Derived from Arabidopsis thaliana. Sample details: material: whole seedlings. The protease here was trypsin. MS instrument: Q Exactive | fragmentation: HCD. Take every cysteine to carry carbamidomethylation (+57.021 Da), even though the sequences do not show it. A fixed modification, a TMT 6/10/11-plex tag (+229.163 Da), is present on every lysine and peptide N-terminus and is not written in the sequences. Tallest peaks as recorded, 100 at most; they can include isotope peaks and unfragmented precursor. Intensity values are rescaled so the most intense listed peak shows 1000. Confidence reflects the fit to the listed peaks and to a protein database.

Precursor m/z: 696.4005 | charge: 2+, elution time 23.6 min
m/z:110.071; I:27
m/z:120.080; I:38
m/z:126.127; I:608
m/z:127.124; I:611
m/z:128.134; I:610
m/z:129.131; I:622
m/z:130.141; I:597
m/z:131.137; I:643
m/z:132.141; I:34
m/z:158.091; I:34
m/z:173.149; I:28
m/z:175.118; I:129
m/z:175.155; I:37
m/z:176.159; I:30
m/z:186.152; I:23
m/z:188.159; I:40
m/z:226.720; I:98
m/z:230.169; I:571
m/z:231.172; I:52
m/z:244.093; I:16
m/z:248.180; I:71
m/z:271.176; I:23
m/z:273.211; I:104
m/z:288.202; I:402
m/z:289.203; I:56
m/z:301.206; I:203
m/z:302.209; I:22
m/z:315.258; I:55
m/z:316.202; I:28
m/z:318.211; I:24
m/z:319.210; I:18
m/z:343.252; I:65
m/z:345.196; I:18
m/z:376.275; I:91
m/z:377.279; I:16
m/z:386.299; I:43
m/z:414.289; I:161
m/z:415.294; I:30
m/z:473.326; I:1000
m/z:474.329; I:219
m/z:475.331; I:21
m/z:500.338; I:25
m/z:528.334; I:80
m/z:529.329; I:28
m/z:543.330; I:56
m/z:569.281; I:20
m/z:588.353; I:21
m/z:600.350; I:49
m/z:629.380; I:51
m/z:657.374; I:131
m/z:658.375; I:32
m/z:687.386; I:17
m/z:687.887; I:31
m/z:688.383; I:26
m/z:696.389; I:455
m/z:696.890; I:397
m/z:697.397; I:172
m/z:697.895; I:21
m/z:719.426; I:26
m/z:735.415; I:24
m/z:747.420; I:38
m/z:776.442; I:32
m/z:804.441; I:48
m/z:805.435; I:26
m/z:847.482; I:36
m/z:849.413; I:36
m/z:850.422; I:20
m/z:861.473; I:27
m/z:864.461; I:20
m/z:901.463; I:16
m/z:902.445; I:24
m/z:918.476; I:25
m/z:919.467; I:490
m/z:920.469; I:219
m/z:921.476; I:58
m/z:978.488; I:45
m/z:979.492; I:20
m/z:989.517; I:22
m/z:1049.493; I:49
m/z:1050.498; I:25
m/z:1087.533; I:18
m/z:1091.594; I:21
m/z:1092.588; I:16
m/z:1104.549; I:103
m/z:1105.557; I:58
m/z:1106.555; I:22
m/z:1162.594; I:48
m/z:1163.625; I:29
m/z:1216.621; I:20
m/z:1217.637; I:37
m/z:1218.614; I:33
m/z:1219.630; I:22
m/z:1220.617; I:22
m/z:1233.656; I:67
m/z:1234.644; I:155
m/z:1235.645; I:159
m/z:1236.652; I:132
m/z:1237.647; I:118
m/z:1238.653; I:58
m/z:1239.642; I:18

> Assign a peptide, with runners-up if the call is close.
#1 ALNEFDPK (0.99)

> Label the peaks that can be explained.
mz,ion
120.080,immonium F
126.127,tag reporter
127.124,tag reporter
128.134,tag reporter
129.131,tag reporter
130.141,tag reporter
131.137,tag reporter
132.141,tag reporter iso1
230.169,whole tag
231.172,whole tag iso1
244.093,int. NE
273.211,a1
301.206,b1
302.209,b1 iso1
376.275,y1
377.279,y1 iso1
414.289,b2
415.294,b2 iso1
473.326,y2
474.329,y2 iso1
475.331,y2 iso2
500.338,a3
528.334,b3
529.329,b3 iso1
588.353,y3
629.380,a4
657.374,b4
658.375,b4 iso1
687.386,parent-H2O^2
687.887,parent-NH3^2
688.383,parent-NH3^2 iso1
696.389,parent^2
696.890,parent^2 iso1
697.397,parent^2 iso2
697.895,parent^2 iso3
735.415,y4
776.442,a5
804.441,b5
805.435,b5 iso1
864.461,y5
901.463,b6-H2O
902.445,b6-NH3
919.467,b6
920.469,b6 iso1
921.476,b6 iso2
1091.594,y7
1092.588,y7 iso1

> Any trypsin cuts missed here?
There are none.

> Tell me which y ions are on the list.
y1, y2, y3, y4, y5 and y7.

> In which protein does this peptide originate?
Eukaryotic translation initiation factor 3 subunit D (TIF3D1, P56820), residues 415 to 422 (shared; other genes: 4).